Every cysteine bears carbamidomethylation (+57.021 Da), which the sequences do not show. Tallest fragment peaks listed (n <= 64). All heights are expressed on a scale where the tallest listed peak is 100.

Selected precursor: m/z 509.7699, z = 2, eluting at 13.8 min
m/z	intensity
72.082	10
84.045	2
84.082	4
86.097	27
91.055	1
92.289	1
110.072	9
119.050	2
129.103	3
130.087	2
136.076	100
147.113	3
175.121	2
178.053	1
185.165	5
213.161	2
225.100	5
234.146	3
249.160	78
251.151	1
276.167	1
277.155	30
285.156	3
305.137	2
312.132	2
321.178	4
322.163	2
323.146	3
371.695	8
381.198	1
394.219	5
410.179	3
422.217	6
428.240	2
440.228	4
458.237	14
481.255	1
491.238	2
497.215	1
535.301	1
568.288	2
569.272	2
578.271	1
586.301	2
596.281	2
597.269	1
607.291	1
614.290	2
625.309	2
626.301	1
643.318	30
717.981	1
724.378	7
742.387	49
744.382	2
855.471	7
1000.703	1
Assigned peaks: 72.08 = V immonium; 84.05 = Q-17 immonium; 84.08 = K-17 immonium; 86.10 = L/I immonium; 110.07 = H immonium; 129.10 = y1-18; 130.09 = y1-17; 136.08 = Y immonium; 147.11 = y1; 185.17 = internal LV-28; 213.16 = internal LV; 225.10 = internal HS; 234.15 = y2; 249.16 = a2; 277.16 = b2; 285.16 = internal VGQ; 312.13 = internal HSS; 321.18 = y3; 322.16 = y6^2; 323.15 = internal GQH; 371.70 = y7^2; 410.18 = internal GQHS; 422.22 = internal VGQH; 428.24 = y8^2; 440.23 = y4-18; 458.24 = y4; 568.29 = y5-18; 569.27 = y5-17; 586.30 = y5; 625.31 = y6-18; 643.32 = y6; 724.38 = y7-18; 742.39 = y7; 855.47 = y8
Rank 1: YLVGQHSSK, probability 0.99
PTMs: none; Molecular formula: C45H71N13O14; Theoretical neutral mass: 1017.5243 Da; Precursor error: +0.9 ppm; Intensity explained: 92%; Bond coverage: 8 of 8; Protein match: 4-dimethylallyltryptophan N-methyltransferase (FUG_LOCUS684, A0A4E9DI29); Location: 138-146; Organism: Gibberella zeae; Measured neutral mass: 1017.525 Da

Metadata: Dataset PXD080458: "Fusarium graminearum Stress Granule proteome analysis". Organism of origin: Fusarium graminearum. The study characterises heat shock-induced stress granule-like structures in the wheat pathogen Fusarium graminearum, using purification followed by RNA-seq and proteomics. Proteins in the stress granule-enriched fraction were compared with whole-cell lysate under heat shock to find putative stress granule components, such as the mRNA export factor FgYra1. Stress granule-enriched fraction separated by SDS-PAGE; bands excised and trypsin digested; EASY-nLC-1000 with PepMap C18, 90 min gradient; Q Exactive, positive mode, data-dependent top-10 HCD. Experimental condition: extract: stress granule-enriched fraction. Cleaved with trypsin. Mass spectrometer: Q Exactive.